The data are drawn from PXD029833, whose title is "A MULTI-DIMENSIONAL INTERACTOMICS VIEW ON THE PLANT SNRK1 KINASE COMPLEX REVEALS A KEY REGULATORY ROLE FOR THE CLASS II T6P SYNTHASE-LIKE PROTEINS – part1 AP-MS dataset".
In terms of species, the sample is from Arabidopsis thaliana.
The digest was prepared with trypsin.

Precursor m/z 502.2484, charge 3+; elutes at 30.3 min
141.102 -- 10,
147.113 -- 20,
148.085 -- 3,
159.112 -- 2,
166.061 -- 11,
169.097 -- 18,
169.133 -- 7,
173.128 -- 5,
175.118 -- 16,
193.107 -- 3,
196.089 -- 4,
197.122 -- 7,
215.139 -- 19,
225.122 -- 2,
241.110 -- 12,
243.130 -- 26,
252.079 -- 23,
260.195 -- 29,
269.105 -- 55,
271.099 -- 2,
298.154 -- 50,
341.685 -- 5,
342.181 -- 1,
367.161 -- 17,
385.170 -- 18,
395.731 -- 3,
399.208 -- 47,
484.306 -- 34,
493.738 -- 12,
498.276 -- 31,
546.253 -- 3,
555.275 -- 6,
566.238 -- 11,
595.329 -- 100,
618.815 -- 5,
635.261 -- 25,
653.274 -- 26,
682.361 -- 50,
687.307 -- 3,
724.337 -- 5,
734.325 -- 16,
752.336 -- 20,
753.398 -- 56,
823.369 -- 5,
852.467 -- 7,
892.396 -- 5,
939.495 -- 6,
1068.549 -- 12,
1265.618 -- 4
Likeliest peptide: MHPAESVASPVSHR
Confidence: almost certain
Modified residues: none; Chemical formula: C63H101N21O20S; Calculated monoisotopic mass: 1503.7252 Da; Mass error: -1.2 ppm; Explained intensity: 66%; Cleavages seen: 10 of 13; Observed mass: 1503.723 Da
Fragment assignments: {"175.118": "y1", "399.208": "y3", "498.276": "y4", "595.329": "y5", "682.361": "y6", "341.685": "y6++", "753.398": "y7", "852.467": "y8", "939.495": "y9", "1068.549": "y10", "618.815": "y12++", "269.105": "b2", "566.238": "b5", "653.274": "b6", "752.336": "b7", "823.369": "b8", "635.261": "b6-H2O", "734.325": "b7-H2O", "892.396": "b9-H2O", "241.110": "a2", "724.337": "a7", "141.102": "internal PA-CO", "169.097": "internal PA", "385.170": "internal PAES", "555.275": "internal PAESVA"}